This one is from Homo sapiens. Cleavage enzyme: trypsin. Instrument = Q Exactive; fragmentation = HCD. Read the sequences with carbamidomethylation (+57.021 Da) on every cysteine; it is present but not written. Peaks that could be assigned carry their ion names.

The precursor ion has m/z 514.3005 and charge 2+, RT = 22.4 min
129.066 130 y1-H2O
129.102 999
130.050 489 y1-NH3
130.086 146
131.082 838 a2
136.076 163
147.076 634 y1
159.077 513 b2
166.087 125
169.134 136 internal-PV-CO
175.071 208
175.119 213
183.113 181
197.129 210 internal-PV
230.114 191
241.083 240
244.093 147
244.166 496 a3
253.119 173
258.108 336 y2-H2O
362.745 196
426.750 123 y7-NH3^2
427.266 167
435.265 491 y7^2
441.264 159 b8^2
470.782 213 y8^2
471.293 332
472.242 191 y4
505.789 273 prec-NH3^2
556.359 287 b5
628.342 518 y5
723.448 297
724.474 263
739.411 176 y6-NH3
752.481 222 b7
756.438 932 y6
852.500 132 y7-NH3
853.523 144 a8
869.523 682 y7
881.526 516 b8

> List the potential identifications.
SALKRPVEQ
Reliability: very strong, 99%

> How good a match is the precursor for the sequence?
By calculation the m/z is 514.2984, which means an error of +4.1 ppm.